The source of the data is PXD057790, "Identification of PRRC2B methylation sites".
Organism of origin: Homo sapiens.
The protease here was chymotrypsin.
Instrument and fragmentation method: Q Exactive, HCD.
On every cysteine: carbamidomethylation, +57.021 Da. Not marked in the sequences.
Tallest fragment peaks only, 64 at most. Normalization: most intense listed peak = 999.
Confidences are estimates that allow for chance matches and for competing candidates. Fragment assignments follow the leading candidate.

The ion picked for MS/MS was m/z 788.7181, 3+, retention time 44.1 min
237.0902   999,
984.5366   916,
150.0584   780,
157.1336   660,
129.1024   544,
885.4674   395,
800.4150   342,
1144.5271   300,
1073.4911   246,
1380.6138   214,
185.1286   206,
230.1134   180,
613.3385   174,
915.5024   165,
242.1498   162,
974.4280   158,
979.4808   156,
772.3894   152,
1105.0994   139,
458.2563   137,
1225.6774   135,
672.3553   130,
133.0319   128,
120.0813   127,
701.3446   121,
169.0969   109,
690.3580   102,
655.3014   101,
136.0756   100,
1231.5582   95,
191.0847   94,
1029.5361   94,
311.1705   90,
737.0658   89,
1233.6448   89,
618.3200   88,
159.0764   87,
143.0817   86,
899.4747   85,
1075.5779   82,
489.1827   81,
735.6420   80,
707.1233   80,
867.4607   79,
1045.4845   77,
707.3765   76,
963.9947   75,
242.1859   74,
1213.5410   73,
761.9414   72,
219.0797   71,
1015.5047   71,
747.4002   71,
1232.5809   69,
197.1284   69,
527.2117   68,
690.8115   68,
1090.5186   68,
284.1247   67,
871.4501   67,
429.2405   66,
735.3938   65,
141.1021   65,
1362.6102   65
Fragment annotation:
150.0584  y1
237.0902  y2
1380.6138  y13
690.8115  y13++
1090.5186  y21++
185.1286  b2
242.1498  b3
772.3894  b8
885.4674  b9
984.5366  b10
979.4808  b19++
219.0797  y2-H2O
1362.6102  y13-H2O
867.4607  b9-H2O
157.1336  a2
141.1021  int. PA-CO
159.0764  int. AS
169.0969  int. PA
197.1284  int. VP
242.1859  int. KL
284.1247  int. PAD
527.2117  int. PADNE
655.3014  int. PADNEK
120.0813  F immonium
Assignment: AIGASEDKLVPADNEKGFDVASM (prob. 0.90)
Calculated monoisotopic mass: 2363.1315 Da | Precursor mass error: +0.4 ppm | Share of listed intensity explained: 53% | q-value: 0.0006 | From protein: Dihydrolipoyllysine-residue acetyltransferase component of pyruvate dehydrogenase complex, mitochondrial (DLAT, P10515) | Order not shown by the fragments: A1-I2, A4-K8, P11-D19, V20-A21